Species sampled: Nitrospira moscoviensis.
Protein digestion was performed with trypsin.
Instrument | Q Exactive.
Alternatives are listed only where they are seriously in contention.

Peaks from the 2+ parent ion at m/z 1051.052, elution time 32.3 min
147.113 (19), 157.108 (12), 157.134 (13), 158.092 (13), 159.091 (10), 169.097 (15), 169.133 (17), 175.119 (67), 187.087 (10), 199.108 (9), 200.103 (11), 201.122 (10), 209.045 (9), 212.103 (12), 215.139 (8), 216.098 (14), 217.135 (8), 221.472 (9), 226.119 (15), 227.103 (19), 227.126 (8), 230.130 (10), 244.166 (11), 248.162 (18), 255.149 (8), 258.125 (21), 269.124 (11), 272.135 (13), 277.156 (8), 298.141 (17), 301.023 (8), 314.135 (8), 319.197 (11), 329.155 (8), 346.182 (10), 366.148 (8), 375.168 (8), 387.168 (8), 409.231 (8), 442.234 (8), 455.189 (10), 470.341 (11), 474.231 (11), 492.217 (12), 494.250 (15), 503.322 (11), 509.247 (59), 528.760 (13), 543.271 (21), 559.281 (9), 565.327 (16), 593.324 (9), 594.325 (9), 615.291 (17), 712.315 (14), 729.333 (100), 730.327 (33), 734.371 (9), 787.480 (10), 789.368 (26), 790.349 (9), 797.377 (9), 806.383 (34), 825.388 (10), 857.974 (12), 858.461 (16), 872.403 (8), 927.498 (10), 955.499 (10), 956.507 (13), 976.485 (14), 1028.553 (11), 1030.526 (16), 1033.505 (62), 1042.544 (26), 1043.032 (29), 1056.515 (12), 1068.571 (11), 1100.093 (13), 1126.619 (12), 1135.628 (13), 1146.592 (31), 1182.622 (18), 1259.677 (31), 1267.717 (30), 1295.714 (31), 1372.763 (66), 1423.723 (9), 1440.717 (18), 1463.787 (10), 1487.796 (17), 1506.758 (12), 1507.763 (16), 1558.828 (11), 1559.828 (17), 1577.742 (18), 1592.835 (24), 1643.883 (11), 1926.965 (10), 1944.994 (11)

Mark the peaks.
y_1+ +R = 175.119, y_3+ +GN = 346.182, y_4+ +Y = 509.247, y_7+ +PAE = 806.383, y_9+ +GL = 976.485, y_10+ +G = 1033.505, y_11+ +L = 1146.592, y_12+ +L = 1259.677, y_13+ +I = 1372.763, y_14+ +D = 1487.796, y_15+ +A = 1558.828, y_16++ +R = 857.974, b_2+ +AW = 258.125, b_3+ +E = 387.168, b_4+ +R = 543.271, b_6+ +AD = 729.333, b_8+ +IL = 955.499, b_9+ +L = 1068.571, b_11+ +GG = 1182.622, b_12+ +L = 1295.714, b_14+ +PA = 1463.787, b_15+ +E = 1592.835, b_18+ +YGN = 1926.965, y_1-H2O+ = 157.108, y_1-NH3+ = 158.092, y_2-NH3+ = 272.135, y_3-NH3+ = 329.155, y_4-NH3+ = 492.217, b_6-NH3+ = 712.315, b_7-NH3+ = 825.388, a_2+ = 230.130, a_12+ = 1267.717, p-NH3++ = 1042.544, internal PA = 169.097, internal PAE = 298.141, imm W = 159.091, y_15+ isotope = 1559.828

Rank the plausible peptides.
1) AWERADILLGGLPAEYGNR (secure, 99%)

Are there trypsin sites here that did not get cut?
Missed cleavage count: 1; located after R4.

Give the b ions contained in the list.
b2, b3, b4, b6, b8, b9, b11, b12, b14, b15 and b18.

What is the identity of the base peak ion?
m/z 729.333, ion b_6+, the first 6 residues (AWERAD), charge 1+.